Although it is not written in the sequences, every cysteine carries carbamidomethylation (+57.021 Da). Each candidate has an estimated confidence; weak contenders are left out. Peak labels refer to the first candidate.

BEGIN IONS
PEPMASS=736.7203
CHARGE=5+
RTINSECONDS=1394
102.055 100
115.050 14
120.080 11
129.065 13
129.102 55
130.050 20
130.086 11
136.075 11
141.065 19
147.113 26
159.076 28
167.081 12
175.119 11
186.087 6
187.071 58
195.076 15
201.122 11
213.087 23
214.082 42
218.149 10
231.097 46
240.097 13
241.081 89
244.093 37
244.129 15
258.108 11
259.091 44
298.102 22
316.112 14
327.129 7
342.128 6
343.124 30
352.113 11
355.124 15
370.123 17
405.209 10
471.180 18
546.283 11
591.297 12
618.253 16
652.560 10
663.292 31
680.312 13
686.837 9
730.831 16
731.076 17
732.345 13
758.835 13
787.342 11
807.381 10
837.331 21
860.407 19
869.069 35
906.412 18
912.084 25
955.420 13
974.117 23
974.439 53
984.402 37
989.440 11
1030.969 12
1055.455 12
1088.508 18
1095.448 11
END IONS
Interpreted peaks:
| m/z | ion |
|---|---|
| 102.055 | a1 |
| 129.102 | y1-H2O |
| 130.086 | y1-NH3 |
| 147.113 | y1 |
| 186.087 | internal-GAG |
| 201.122 | y2-NH3 |
| 218.149 | y2 |
| 231.097 | a2 |
| 240.097 | internal-EGA-H2O |
| 241.081 | b2-H2O |
| 244.093 | internal-EGG |
| 258.108 | internal-EGA |
| 259.091 | b2 |
| 298.102 | internal-EEG-H2O |
| 316.112 | internal-EEG |
| 370.123 | b3-H2O |
| 546.283 | y5 |
| 732.345 | y7 |
| 860.407 | y9 |
| 869.069 | y24(3+) |
| 912.084 | y25(3+) |
| 974.117 | y27(3+) |
| 989.440 | y10 |
| 1030.969 | y19(2+) |
| 1088.508 | y11 |
Potential peptides: {"EEEEGGEGEEGEETKEAEEEEKKVEGAGEEQAAK": 0.90}
Mods: none | Molecular formula: C147H231N39O71 | Theoretical neutral mass: 3678.5664 Da | Intensity explained: 49% | Cleavages seen: 12 of 33 | Precursor neutral mass: 3678.565 Da | Stretches of unproven order: E3-E7, G8-E9, G11-K15, E16-K23, G26-A27, G28-E29, E30-A32

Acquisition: The sample under study is from Homo sapiens. Sample details: run type: fraction series; material: post-mortem brain tissue; clinical group: dementia; fraction: ERLIC fraction 18. Digest: trypsin. Fragmentation = HCD.